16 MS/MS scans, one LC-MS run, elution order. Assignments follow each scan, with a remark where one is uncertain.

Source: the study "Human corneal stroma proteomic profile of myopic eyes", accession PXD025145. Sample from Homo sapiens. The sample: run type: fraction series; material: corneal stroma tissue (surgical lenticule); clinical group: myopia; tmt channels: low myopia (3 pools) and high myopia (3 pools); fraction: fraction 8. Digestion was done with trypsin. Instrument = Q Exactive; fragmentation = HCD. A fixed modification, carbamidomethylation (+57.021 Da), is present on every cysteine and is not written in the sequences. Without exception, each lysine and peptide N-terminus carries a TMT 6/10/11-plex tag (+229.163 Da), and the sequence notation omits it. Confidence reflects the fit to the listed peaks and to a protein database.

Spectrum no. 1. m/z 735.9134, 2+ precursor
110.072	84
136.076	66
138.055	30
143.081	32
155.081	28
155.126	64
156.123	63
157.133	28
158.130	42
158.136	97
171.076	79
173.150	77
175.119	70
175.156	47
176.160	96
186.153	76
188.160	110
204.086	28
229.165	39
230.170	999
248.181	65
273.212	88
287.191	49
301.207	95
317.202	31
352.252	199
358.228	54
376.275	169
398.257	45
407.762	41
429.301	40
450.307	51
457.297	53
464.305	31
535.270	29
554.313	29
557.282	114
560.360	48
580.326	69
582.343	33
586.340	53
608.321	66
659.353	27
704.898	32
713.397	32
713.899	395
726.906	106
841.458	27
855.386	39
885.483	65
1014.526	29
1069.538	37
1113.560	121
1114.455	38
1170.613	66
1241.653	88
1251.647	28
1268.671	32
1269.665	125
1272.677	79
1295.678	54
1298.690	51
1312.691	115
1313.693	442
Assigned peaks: 376.275: y1 +K, 560.360: y3 +PS, 1014.526: y7, 1170.613: y9 +GV, 301.207: b1 +A, 358.228: b2 +G, 457.297: b3 +V, 608.321: b4 +E(+21.98), 273.212: a1, 429.301: a3, 580.326: a4, 726.906: precursor-H2O++, 230.170: tag ion
Possible identities:
#1 AGVETTTPSK with a sodium ion in place of a proton (+21.982 Da) (unlocalised), toss-up
Neutral mass: 1469.812 Da

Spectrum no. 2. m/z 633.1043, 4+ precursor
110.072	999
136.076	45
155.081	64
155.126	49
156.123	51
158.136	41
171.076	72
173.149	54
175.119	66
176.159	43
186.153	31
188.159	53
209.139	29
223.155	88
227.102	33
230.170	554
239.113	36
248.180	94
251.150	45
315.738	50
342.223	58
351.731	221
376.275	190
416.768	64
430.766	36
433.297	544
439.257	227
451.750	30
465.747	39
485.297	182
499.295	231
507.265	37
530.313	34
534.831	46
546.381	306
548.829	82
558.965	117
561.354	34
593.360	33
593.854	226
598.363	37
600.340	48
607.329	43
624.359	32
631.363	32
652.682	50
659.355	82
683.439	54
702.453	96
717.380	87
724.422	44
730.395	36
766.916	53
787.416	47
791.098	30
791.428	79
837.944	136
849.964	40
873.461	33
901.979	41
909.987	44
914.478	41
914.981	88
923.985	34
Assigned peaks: 376.275: y1 +K, 433.297: y2 +G, 546.381: y3 +I, 683.439: y4 +H, 342.223: y4++, 717.380: y11++, 766.916: y12++ +V, 914.478: y15++ +GTH, 702.453: b2 +KD, 351.731: b2++, 430.766: b4++ +GT, 499.295: b5++ +H, 548.829: b6++ +V, 598.363: b7++ +V, 837.944: b11++, 558.965: b11+++, 873.461: b12++ +A, 923.985: b13++ +T, 914.981: b13-H2O++, 223.155: internal HI-CO, 239.113: internal TH, 251.150: internal HI, 110.072: imm. H, 230.170: tag ion
Possible identities:
#1 KDGTHVVENVDATHIGK + a sodium ion in place of a proton (+21.982 Da) (site open), very likely
Neutral mass: 2528.388 Da

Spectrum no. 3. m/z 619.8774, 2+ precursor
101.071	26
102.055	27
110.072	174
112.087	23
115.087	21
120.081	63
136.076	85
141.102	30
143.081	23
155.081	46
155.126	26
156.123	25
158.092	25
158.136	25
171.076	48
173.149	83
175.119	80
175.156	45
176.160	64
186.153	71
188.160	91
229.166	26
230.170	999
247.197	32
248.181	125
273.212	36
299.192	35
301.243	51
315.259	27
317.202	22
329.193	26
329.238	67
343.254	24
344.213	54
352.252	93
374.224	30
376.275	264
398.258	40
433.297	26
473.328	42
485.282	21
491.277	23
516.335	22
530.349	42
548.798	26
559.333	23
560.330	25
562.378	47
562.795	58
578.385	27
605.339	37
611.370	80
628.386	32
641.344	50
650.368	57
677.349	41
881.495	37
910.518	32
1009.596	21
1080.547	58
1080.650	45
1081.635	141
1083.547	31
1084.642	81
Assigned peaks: none made
Possible identities: not identified
Neutral mass: 1237.740 Da

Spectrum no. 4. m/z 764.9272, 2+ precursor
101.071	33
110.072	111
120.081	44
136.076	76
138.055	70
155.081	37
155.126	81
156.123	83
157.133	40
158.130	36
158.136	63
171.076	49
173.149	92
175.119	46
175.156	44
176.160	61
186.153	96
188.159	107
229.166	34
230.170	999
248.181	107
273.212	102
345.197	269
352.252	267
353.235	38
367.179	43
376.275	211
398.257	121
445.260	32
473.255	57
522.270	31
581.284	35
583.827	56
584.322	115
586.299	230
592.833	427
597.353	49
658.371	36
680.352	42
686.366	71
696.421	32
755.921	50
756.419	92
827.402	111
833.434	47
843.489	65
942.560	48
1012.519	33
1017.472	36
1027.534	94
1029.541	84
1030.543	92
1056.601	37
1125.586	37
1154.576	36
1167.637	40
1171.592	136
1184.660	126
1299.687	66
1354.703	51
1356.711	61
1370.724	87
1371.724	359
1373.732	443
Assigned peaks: none made
Possible identities: not identified
Neutral mass: 1527.840 Da

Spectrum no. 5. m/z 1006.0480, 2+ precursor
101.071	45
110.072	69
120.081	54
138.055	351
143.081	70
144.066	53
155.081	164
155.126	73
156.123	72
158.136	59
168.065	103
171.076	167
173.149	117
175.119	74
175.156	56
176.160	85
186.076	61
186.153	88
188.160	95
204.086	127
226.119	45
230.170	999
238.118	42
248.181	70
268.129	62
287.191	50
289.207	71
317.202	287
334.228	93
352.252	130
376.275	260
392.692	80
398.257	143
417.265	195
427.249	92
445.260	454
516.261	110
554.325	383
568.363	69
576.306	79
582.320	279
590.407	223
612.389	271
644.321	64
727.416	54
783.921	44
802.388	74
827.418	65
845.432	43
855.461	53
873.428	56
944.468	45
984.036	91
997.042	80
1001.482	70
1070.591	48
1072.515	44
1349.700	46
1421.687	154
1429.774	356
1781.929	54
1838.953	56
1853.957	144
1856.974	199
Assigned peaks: 376.275: y1 +K, 590.407: y3 +TL, 727.416: y4 +D(+21.98), 1070.591: y7 +LTE, 1429.774: y10 +PYV, 783.921: y11++ +H, 317.202: b1 +S, 445.260: b2 +Q, 582.320: b3 +H, 1421.687: b10, 427.249: b2-H2O, 289.207: a1, 417.265: a2, 554.325: a3, 997.042: precursor-H2O++, 101.071: imm. Q, 110.072: imm. H, 230.170: tag ion
Possible identities:
#1 SQHPYVLTEDTLK + a sodium ion in place of a proton (+21.982 Da) (site open), very likely
Neutral mass: 2010.081 Da

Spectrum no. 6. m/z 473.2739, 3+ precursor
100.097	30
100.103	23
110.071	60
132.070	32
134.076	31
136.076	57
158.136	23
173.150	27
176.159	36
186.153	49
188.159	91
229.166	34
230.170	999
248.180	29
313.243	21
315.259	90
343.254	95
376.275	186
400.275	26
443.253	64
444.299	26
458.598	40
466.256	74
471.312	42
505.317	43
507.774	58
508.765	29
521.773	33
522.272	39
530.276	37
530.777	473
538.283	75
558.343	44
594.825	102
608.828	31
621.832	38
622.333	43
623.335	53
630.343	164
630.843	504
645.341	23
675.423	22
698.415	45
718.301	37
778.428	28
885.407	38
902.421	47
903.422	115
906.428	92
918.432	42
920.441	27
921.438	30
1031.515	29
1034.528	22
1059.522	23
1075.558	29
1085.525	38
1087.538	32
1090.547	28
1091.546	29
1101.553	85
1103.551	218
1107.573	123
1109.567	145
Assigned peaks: 376.275: y1 +K, 1075.558: y7, 538.283: y7++, 343.254: b1 +I, 444.299: b2 +T, 558.343: b3 +N, 778.428: b5 +YG, 315.259: a1, 136.076: imm. Y, 230.170: tag ion
Possible identities:
#1 ITNYGIEK, carrying a sodium ion in place of a proton (+21.982 Da) at an undetermined site, toss-up
Neutral mass: 1416.800 Da

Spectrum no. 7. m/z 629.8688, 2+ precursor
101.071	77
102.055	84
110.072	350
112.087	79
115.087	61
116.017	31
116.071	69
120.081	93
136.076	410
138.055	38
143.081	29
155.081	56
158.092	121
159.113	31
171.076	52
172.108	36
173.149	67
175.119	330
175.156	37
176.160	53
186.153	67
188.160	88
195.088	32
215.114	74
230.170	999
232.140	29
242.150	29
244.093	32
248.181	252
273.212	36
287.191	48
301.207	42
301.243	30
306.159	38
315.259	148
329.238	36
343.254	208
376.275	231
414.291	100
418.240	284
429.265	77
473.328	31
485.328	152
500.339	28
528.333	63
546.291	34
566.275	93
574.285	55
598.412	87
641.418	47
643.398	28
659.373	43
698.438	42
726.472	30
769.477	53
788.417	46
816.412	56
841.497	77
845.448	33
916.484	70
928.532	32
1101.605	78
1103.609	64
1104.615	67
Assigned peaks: 175.119: y1 +R, 232.140: y2 +G, 418.240: y4 +SV, 845.448: y8, 916.484: y9 +A, 343.254: b1 +L, 414.291: b2 +A, 485.328: b3 +A, 598.412: b4 +L, 726.472: b5 +Q, 841.497: b6 +N(+0.98), 928.532: b7 +S, 158.092: y1-NH3, 215.114: y2-NH3, 315.259: a1, 101.071: imm. Q, 112.087: imm. R-NH3, 230.170: tag ion
Possible identities:
#1 LAALQN(+0.98)SVGR, near certain
Bond coverage: 9 of 9
Neutral mass: 1257.723 Da
Residues the ladder does not order: none

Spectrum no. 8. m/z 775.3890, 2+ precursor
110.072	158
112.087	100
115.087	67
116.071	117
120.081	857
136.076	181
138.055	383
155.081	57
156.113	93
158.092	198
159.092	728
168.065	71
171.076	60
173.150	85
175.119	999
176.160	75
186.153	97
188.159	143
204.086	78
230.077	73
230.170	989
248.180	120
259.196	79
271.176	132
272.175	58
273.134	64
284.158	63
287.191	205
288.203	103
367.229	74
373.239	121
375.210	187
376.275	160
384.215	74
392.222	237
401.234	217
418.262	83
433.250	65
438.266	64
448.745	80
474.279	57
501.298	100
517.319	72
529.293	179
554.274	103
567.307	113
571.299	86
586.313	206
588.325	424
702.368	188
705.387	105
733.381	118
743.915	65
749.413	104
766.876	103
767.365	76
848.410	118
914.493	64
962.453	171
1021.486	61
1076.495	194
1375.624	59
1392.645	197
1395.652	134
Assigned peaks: 175.119: y1 +R, 288.203: y2 +L, 474.279: y3 +W, 588.325: y4 +N, 702.368: y5 +N, 1021.486: y8 +GFN(+0.98), 287.191: b1 +G, 401.234: b2 +N, 529.293: b3 +Q, 586.313: b4 +G, 733.381: b5 +F, 848.410: b6 +N(+0.98), 962.453: b7 +N, 1076.495: b8 +N, 158.092: y1-NH3, 271.176: y2-NH3, 571.299: y4-NH3, 259.196: a1, 373.239: a2, 501.298: a3, 705.387: a5, 766.876: precursor-NH3++, 230.077: internal N(+0.98)N, 112.087: imm. R-NH3, 120.081: imm. F, 159.092: imm. W, 230.170: tag ion
Possible identities:
#1 GNQGFN(+0.98)NNWLR, very likely
#2 GNQGFNN(+0.98)NWLR, long shot
Positional isomers that this scan does not fully resolve.
Bond coverage: 10 of 10
Neutral mass: 1548.763 Da
Residues the ladder does not order: none

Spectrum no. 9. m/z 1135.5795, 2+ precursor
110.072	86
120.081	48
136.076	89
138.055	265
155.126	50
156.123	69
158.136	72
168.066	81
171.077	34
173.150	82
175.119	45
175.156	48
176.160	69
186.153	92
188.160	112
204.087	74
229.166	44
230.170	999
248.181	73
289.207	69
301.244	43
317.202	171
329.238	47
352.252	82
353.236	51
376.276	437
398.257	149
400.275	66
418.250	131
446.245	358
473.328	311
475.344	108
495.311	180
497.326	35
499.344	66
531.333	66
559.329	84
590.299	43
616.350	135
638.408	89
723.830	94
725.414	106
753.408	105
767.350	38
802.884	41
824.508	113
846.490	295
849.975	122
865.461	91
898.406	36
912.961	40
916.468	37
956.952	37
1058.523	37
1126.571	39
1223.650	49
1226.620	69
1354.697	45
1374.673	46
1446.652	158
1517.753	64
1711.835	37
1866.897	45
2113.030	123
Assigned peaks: 376.276: y1 +K, 475.344: y2 +V, 638.408: y3 +Y, 824.508: y5 +SV, 1223.650: y8 +YVD(+21.98), 1354.697: y9 +M, 1517.753: y10 +Y, 1711.835: y12 +GH, 912.961: y13++ +L, 317.202: b1 +S, 446.245: b2 +E, 559.329: b3 +L, 616.350: b4 +G, 753.408: b5 +H, 916.468: b6 +Y, 1446.652: b10, 723.830: b10++, 767.350: b11++ +S, 898.406: b13++ +VY, 289.207: a1, 418.250: a2, 531.333: a3, 725.414: a5, 1126.571: precursor-H2O++, 110.072: imm. H, 136.076: imm. Y, 230.170: tag ion
Possible identities:
#1 SELGHYMYVDSVYVK + a sodium ion in place of a proton (+21.982 Da) (site open), very likely
Neutral mass: 2269.144 Da

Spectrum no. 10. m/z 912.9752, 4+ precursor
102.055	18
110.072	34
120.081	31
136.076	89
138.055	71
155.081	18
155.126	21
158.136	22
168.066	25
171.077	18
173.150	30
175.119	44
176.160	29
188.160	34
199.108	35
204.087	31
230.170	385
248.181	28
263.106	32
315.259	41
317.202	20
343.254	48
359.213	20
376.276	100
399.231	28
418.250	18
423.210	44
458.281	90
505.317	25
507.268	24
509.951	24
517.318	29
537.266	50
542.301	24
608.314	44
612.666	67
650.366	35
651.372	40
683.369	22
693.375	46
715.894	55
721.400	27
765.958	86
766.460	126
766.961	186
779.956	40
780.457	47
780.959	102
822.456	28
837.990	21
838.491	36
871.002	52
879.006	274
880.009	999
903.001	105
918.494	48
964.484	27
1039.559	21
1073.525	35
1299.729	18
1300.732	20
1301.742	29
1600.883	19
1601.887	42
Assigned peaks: 175.119: y1 +R, 507.268: y4 +GQF, 608.314: y5 +T, 721.400: y6 +L, 964.484: y8 +NE, 423.210: b5++, 1073.525: b7 +ID, 537.266: b7++, 715.894: b8++ +K, 509.951: b9+++ +P, 542.301: b10+++ +P, 918.494: b12++ +PN, 612.666: b12+++, 650.366: b13+++ +I, 1039.559: b14++ +E, 693.375: b14+++, 102.055: imm. E, 120.081: imm. F, 136.076: imm. Y, 230.170: tag ion
Possible identities:
#1 RPSCDIDKPPPNIELTGNGYNELTGQFR selected as M+2, very likely
Bond coverage: 13 of 27
Neutral mass: 3647.872 Da (M+2 peak)
Residues the ladder does not order: R1-D5, I6-D7, P11-N12, L15-Y20, N21-E22, G25-F27

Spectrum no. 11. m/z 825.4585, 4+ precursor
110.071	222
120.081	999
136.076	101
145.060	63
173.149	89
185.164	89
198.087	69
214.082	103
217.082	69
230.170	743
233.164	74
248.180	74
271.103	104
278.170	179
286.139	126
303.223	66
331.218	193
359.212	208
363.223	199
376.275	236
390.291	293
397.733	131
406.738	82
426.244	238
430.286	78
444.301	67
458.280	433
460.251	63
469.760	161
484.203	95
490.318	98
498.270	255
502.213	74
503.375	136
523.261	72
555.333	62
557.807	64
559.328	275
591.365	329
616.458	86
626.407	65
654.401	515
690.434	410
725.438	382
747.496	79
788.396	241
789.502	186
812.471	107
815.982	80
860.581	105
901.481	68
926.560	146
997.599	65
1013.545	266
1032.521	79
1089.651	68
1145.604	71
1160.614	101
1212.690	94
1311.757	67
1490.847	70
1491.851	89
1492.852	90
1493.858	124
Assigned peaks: 376.275: y1 +K, 490.318: y2 +N, 591.365: y3 +T, 690.434: y4 +V, 789.502: y5 +V, 926.560: y6 +H, 997.599: y7 +A, 1212.690: y9 +TN, 1311.757: y10 +V, 359.212: b1 +E, 458.280: b2 +V, 555.333: b3 +P, 654.401: b4 +V, 725.438: b5 +A, 812.471: b6 +S, 1013.545: b9 +GSG, 1160.614: b10 +F, 331.218: a1, 430.286: a2, 626.407: a4, 145.060: internal SG, 217.082: internal SE, 286.139: internal DGL, 110.071: imm. H, 120.081: imm. F, 230.170: tag ion
Possible identities:
#1 EVPVASGSGFIVSEDGLIVTNAHVVTNK selected as M+1, near certain
Bond coverage: 17 of 27
Neutral mass: 3297.805 Da (M+1 peak)
Residues the ladder does not order: G7-G9, I11-I18, T20-N21

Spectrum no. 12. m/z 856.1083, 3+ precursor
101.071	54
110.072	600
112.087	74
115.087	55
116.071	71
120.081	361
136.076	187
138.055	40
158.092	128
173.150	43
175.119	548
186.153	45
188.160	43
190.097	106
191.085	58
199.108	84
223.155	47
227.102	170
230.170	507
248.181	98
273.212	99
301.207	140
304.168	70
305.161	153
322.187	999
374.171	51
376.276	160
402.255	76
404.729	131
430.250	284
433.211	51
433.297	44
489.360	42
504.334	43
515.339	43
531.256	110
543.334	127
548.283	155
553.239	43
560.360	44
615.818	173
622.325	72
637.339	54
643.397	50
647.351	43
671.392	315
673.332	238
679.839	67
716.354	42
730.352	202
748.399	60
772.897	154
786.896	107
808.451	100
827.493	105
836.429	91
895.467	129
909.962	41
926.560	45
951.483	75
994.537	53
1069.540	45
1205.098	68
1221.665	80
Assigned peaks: 175.119: y1 +R, 322.187: y2 +F, 548.283: y4 +PE, 647.351: y5 +V, 748.399: y6 +T, 895.467: y7 +F, 994.537: y8 +V, 1221.665: y10 +NL, 301.207: b1 +A, 430.250: b2 +E, 543.334: b3 +L, 671.392: b4 +Q, 808.451: b5 +H, 404.729: b5++, 615.818: b9++, 673.332: b10++ +D, 730.352: b11++ +N, 786.896: b12++ +L, 836.429: b13++ +V, 909.962: b14++ +F, 158.092: y1-NH3, 305.161: y2-NH3, 531.256: y4-NH3, 951.483: b15-H2O++, 273.212: a1, 402.255: a2, 515.339: a3, 643.397: a4, 199.108: internal PE-CO, 227.102: internal PE, 374.171: internal PEF, 101.071: imm. Q, 110.072: imm. H, 112.087: imm. R-NH3, 120.081: imm. F, 230.170: tag ion
Possible identities:
#1 AELQHIATDDNLVFTVPEFR plus a sodium ion in place of a proton (+21.982 Da), site not determined, very likely
Neutral mass: 2565.303 Da

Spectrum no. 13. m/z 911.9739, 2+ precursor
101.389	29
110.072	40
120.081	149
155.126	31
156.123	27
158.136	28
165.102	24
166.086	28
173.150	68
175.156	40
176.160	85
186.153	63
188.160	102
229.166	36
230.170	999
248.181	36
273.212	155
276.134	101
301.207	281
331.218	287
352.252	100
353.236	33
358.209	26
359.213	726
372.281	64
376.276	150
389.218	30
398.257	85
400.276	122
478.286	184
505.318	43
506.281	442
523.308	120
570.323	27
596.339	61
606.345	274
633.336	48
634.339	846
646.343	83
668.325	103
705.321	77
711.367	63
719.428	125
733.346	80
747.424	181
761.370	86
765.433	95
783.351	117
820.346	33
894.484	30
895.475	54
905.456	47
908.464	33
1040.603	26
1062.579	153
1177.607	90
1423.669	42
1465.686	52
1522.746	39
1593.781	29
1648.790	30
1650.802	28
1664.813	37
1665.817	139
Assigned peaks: 376.276: y1 +K, 1062.579: y7, 1177.607: y8 +D, 1423.669: y10 +MD, 1522.746: y11 +V, 301.207: b1 +A, 400.276: b2 +V, 646.343: b4 +MD, 761.370: b5 +D, 273.212: a1, 372.281: a2, 120.081: imm. F, 230.170: tag ion
Possible identities:
#1 AVMDDFAAFVEK and a sodium ion in place of a proton (+21.982 Da), position not fixed by the fragments, toss-up
Neutral mass: 1821.933 Da

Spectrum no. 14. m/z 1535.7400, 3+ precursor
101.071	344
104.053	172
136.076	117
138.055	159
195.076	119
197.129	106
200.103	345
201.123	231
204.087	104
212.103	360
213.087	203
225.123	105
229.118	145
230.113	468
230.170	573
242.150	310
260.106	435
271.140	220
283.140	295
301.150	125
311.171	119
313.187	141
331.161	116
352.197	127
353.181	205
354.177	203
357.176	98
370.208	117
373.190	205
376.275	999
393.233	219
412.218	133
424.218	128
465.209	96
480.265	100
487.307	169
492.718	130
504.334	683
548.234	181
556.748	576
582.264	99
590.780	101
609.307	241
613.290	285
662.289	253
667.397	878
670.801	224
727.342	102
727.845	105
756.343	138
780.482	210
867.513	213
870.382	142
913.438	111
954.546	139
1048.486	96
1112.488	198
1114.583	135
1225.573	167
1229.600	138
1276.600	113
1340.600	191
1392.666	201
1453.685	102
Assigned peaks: 376.275: y1 +K, 504.334: y2 +Q, 667.397: y3 +Y, 780.482: y4 +L, 867.513: y5 +S, 954.546: y6 +S, 1114.583: y7 +C, 1229.600: y8 +D, 1392.666: y9 +Y, 393.233: b1 +Y, 480.265: b2 +S, 609.307: b3 +E, 756.343: b4 +M(+15.99), 870.382: b5 +N, 1112.488: b7 +NQ, 1225.573: b8 +I, 1340.600: b9 +D, 1453.685: b10 +I, 487.307: y2-NH3, 1048.486: b7-CH4SO, 1276.600: b9-CH4SO, 271.140: internal QAA, 283.140: internal AQT-H2O, 301.150: internal AQT, 313.187: internal LQA, 331.161: internal TQT, 357.176: internal QID, 370.208: internal QLQ, 373.190: internal IMQ, 101.071: imm. Q, 104.053: imm. M, 136.076: imm. Y, 230.170: tag ion
Possible identities:
#1 YSEM(+15.99)NNQIDIMQLQAAQTVTQTSADAIYDCSSLYQK selected as M+2, very likely
Bond coverage: 18 of 35
Neutral mass: 4604.198 Da (M+2 peak)
Residues the ladder does not order: N6-Q7, M11-I27

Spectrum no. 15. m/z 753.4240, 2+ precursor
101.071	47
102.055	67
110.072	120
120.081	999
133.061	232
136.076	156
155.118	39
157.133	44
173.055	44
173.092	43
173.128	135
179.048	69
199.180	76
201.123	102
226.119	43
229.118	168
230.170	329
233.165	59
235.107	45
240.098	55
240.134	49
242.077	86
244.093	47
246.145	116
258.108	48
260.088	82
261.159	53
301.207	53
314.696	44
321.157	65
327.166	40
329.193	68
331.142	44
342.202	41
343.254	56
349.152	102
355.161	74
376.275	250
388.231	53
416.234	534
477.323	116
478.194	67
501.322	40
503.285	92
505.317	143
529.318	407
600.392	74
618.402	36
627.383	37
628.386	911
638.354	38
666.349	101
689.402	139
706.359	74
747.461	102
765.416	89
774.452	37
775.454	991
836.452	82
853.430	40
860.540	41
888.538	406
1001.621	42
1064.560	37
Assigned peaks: 133.061: y1 +N, 246.145: y2 +I, 301.207: b1 +A, 416.234: b2 +D, 529.318: b3 +I, 628.386: b4 +V, 775.454: b5 +F, 888.538: b6 +L, 1001.621: b7 +L, 229.118: y2-NH3, 501.322: a3, 600.392: a4, 747.461: a5, 860.540: a6, 173.055: internal DG, 173.128: internal SI-CO, 201.123: internal SI, 233.165: internal FL-CO, 242.077: internal DGS-H2O, 260.088: internal DGS, 261.159: internal FL, 342.202: internal LLD, 120.081: imm. F, 230.170: tag ion
Possible identities:
#1 ADIVFLLDGSIN, near certain
Bond coverage: 9 of 11
Neutral mass: 1504.833 Da
Residues the ladder does not order: D8-S10

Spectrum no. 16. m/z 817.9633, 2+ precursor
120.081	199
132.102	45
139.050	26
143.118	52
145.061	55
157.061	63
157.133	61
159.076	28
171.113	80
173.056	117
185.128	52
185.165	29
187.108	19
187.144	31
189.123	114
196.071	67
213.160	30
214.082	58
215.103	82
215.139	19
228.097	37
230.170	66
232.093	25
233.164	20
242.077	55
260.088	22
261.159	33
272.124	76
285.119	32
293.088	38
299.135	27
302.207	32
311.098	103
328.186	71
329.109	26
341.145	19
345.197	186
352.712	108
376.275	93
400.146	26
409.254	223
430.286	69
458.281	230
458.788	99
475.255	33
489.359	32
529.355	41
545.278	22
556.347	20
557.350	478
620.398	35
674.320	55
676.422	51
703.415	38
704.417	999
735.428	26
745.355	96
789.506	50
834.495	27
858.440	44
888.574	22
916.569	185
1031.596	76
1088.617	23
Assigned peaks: 132.102: y1 +L, 189.123: y2 +G, 302.207: y3 +L, 345.197: b1 +D, 458.281: b2 +I, 557.350: b3 +V, 704.417: b4 +F, 916.569: b6 +LV, 1031.596: b7 +D, 1088.617: b8 +G, 171.113: y2-H2O, 430.286: a2, 529.355: a3, 676.422: a4, 888.574: a6, 145.061: internal GS, 157.133: internal AL-CO, 159.076: internal SA, 173.056: internal DG, 185.128: internal AL, 185.165: internal IV-CO, 187.108: internal VD-CO, 213.160: internal IV, 214.082: internal GSS-H2O, 215.103: internal VD, 232.093: internal GSS, 233.164: internal FL-CO, 242.077: internal DGS-H2O, 260.088: internal DGS, 261.159: internal FL, 272.124: internal VDG, 328.186: internal LVD, 475.255: internal FLVD, 120.081: imm. F, 230.170: tag ion
Possible identities:
#1 DIVFLVDGSSALGL, near certain
Bond coverage: 10 of 13
Neutral mass: 1633.912 Da
Residues the ladder does not order: L5-V6, S9-A11